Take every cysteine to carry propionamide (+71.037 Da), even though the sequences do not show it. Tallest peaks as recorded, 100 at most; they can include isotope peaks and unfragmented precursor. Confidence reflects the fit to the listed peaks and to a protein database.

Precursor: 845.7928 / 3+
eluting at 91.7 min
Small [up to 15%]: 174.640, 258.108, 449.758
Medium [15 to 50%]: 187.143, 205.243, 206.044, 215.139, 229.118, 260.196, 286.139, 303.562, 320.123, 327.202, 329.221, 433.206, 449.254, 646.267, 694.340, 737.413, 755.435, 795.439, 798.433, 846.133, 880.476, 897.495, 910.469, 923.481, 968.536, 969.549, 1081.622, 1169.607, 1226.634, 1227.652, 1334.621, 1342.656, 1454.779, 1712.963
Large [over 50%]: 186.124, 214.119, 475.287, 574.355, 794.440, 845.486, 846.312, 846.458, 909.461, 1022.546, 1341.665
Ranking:
1. NVLTEQLVALIDGFLDGYVSQLK (99%)
Modified residues: none
Chemical formula: C116H187N27O36
Calculated monoisotopic mass: 2534.3632 Da
Precursor mass error: -2.6 ppm
Explained intensity: 66%
Bonds covered: 16 of 22
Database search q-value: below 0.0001
Source protein: Nuclear pore complex protein Nup133 (NUP133, F1MM55)
Position in protein: 818-840
Precursor neutral mass: 2534.357 Da
Peak assignments:
186.124 → a2
187.143 → int(LT-28)
214.119 → b2
215.139 → int(LT)
229.118 → int(ID)
258.108 → int(EQ)
260.196 → y2
286.139 → int(IDG)
320.123 → int(DGF)
327.202 → b3
433.206 → int(IDGF)
475.287 → y4
574.355 → y5
737.413 → y6
794.440 → y7
795.439 → y7 M+1
798.433 → b7
880.476 → b8-17
897.495 → b8
909.461 → y8
910.469 → y8 M+1
968.536 → b9
1022.546 → y9
1081.622 → b10
1169.607 → y10
1226.634 → y11
1341.665 → y12

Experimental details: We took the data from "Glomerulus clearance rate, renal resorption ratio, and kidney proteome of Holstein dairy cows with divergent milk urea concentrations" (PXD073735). Origin (species): Bos taurus. Experimental condition: strain: German Holstein; material: kidney cortex and medulla; medium: total mixed ration, 15% crude protein. Digestion enzyme: trypsin. The instrument in this experiment was Q Exactive HF.